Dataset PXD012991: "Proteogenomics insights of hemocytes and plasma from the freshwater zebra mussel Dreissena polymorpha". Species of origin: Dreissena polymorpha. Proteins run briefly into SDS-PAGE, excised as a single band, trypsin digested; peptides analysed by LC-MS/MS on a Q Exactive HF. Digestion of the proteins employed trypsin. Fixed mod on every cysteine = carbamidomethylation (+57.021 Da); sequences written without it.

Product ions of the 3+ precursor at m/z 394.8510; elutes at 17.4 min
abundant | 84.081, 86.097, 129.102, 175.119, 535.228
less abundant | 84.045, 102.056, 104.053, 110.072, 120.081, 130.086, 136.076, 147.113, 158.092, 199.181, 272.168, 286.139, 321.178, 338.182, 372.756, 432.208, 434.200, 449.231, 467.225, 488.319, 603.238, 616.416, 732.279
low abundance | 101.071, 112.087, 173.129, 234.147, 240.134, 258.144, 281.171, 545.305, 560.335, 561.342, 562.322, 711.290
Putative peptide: ISDREDEYR (high, 99%)
PTMs: none
Share of listed intensity explained: 43%
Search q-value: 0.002
Precursor neutral mass: 1181.531 Da
Fragment ions:
86.10  imm L/I
535.23  y8^2
175.12  y1
338.18  y2
84.05  imm E-18
136.08  imm Y
158.09  y1-17
434.20  y6^2
467.23  y3
102.06  imm E
112.09  imm R-17
711.29  y5
173.13  a2